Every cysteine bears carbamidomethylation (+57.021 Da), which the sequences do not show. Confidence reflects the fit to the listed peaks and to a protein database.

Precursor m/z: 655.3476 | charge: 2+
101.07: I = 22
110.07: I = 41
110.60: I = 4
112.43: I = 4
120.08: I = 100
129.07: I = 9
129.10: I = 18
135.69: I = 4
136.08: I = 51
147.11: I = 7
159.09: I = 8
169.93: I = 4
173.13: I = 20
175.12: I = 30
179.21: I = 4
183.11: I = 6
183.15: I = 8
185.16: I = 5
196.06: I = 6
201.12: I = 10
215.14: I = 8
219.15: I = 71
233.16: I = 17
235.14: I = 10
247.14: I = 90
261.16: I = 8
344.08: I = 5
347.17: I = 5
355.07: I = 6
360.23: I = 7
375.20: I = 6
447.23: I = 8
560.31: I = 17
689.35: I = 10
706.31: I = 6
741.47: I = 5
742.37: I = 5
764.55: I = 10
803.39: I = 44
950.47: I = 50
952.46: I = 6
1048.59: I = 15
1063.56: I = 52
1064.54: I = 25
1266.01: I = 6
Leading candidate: FVIFNELSNAR, 99%
PTMs: none
Chemical formula: C60H92N16O17
Monoisotopic mass: 1308.6826 Da
Intensity explained: 67%
Bond coverage: 8 of 10
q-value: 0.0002
Source protein: Integrator complex subunit 1 (Ints1, Q6P4S8)
Residues: 446-456
Observed mass: 1308.681 Da
Fragment assignments:
immonium F	120.08
internal-LS-CO	173.13
y1+	175.12
internal-LS-H2O	183.11
internal-LS	201.12
a2+	219.15
internal-IF-CO	233.16
b2+	247.14
internal-IF	261.16
b3+	360.23
internal-IFN	375.20
y4+	447.23
y5+	560.31
y6+	689.35
y7+	803.39
y8+	950.47
y9+	1063.56
b9+	1064.54

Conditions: Organism: Mus musculus. Sample details: strain: E14 embryonic stem cells; material: nuclear extract; genotype: endogenous N-terminal FLAG-HA-tagged Kat6b; treatment: FLAG affinity purification, bait KAT6B; extract: anti-FLAG pull-down eluate, in-gel trypsin digest. Enzyme used for proteolysis: trypsin. Instrument: Orbitrap Fusion Lumos (fragmentation by HCD).